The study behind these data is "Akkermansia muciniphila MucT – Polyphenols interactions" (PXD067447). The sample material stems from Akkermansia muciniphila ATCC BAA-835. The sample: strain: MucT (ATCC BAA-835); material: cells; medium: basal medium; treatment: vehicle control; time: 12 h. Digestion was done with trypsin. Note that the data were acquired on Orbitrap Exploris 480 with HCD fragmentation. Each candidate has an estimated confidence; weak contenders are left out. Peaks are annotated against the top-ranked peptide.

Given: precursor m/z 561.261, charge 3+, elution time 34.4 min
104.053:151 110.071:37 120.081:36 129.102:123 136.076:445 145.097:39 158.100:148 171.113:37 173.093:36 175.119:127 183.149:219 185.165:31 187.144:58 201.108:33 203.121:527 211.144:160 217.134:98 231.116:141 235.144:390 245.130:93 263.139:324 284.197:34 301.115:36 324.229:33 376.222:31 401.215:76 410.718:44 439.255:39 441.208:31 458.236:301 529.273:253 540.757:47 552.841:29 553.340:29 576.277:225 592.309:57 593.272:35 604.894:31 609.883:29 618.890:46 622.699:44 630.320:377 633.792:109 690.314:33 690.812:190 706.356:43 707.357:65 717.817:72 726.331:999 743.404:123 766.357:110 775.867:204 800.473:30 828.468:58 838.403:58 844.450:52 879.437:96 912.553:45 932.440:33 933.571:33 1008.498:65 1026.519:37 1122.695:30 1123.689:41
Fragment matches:
  726.331 y13++
  203.121 a2
  576.277 y10++
  775.867 y14++
  690.812 y12++
  104.053 imm. M
  231.116 b2
  175.119 y1
  633.792 y11++
  717.817 y13-NH3++
  540.757 y9++
  410.718 y7++
  301.115 internal-AND
  593.272 b11-NH3++
  932.440 y8-NH3
  690.314 y6-NH3
Potential peptides:
#1 MVANDAMELARMCAR (0.99)
Explained intensity: 39%
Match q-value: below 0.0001
Order not shown by the fragments: M7-E8, L9-A14
Looks chimeric with: YVIPIIDKKVNLTITAGPER [z=4] - b2 263.139, b3 376.222, y3 401.215, y4 458.236, y5 529.273, y6 630.320, y7 743.404, y8 844.450